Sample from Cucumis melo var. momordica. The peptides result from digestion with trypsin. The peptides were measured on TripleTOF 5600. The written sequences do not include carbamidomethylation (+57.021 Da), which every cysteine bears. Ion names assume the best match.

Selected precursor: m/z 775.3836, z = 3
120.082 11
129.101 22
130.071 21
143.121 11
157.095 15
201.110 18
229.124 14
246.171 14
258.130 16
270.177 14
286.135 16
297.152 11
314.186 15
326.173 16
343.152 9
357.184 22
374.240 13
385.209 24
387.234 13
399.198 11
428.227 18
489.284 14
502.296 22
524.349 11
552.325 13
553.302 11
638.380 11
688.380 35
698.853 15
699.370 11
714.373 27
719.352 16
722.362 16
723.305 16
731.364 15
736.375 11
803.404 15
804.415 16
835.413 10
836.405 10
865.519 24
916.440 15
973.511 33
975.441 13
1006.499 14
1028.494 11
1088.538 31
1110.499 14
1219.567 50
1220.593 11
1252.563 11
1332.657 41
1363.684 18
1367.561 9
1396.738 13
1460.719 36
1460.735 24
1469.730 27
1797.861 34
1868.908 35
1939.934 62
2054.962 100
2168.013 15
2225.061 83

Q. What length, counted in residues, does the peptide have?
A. It contains 22 residues.

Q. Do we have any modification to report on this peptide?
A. No, there is none to report.

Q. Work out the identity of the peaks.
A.
| m/z | ion |
|---|---|
| 374.240 | y4 |
| 502.296 | y5 |
| 688.380 | y6 |
| 803.404 | y7 |
| 973.511 | y9 |
| 1088.538 | y10 |
| 1219.567 | y11 |
| 1332.657 | y12 |
| 1469.730 | y13 |
| 1797.861 | y16 |
| 1868.908 | y17 |
| 1939.934 | y18 |
| 2054.962 | y19 |
| 2168.013 | y20 |
| 2225.061 | y21 |
| 157.095 | b2 |
| 270.177 | b3 |
| 385.209 | b4 |
| 975.441 | b10-NH3 |
| 129.101 | a2 |

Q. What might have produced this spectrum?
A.
* VGLDAAEAQHLMDGLDWQGAVK | confident

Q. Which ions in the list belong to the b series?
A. b2, b3 and b4.

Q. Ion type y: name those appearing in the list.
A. y4, y5, y6, y7, y9, y10, y11, y12, y13, y16, y17, y18, y19, y20 and y21.